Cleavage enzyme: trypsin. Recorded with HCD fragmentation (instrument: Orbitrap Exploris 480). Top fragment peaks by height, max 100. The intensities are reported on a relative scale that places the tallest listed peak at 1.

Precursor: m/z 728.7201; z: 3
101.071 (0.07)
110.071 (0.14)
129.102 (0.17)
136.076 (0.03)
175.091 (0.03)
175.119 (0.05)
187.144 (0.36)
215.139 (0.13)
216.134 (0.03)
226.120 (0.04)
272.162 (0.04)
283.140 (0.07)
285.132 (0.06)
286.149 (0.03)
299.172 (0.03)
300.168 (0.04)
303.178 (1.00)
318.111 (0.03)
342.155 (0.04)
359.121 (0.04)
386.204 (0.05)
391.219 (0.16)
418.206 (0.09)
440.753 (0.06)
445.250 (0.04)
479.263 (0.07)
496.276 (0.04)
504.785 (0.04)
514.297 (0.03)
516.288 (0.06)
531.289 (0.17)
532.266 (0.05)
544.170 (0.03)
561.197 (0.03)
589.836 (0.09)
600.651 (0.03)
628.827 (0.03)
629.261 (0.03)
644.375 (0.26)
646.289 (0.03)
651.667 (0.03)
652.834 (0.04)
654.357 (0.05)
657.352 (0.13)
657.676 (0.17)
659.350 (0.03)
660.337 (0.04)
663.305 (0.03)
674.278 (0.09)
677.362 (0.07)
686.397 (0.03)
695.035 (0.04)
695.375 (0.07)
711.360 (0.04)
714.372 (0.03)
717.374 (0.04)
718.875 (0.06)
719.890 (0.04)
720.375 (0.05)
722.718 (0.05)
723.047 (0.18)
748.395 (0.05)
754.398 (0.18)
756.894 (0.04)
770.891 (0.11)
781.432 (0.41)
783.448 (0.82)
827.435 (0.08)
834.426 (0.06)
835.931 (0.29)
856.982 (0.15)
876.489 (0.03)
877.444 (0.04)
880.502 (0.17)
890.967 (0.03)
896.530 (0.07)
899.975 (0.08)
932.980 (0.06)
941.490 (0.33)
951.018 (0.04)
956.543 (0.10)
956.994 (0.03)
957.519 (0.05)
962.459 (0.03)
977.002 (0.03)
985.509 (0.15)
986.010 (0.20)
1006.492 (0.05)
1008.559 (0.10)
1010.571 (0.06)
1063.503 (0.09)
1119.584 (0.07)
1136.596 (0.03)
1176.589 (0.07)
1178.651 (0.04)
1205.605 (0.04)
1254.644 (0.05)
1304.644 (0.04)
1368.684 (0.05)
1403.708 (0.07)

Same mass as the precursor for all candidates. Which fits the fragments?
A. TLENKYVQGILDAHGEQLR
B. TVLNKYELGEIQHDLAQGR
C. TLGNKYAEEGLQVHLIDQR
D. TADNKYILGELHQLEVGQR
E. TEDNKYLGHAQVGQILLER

TLGNKYAEEGLQVHLIDQR, choice C.

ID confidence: 99%
Annotated peaks: 101.071 immonium Q, 110.071 immonium H, 136.076 immonium Y, 175.119 y1, 187.144 a2, 215.139 b2, 272.162 b3, 286.149 y2-17, 299.172 internal GLQ, 300.168 internal GNK, 303.178 y2, 386.204 b4, 391.219 y6^2, 418.206 y3, 440.753 y7^2, 479.263 internal HLID, 496.276 y8-17^2, 504.785 y8^2, 514.297 b5, 531.289 y4, 589.836 y10^2, 644.375 y5, 652.834 b12^2, 654.357 y11^2, 659.350 b6-18, 660.337 b6-17, 677.362 b6, 695.035 y18^3, 695.375 y18^3 13C, 718.875 y12^2, 722.718 parent-18^3, 723.047 parent-17^3, 748.395 b7, 754.398 y13^2, 770.891 b14^2, 781.432 y6, 827.435 b15^2, 835.931 y14^2, 877.444 b8, 880.502 y7, 890.967 y15-18^2, 899.975 y15^2, 932.980 b17-17^2, 941.490 b17^2, 956.994 y16^2, 977.002 y17-17^2, 985.509 y17^2, 986.010 y17^2 13C, 1006.492 b9, 1008.559 y8, 1063.503 b10, 1176.589 b11, 1304.644 b12, 1403.708 b13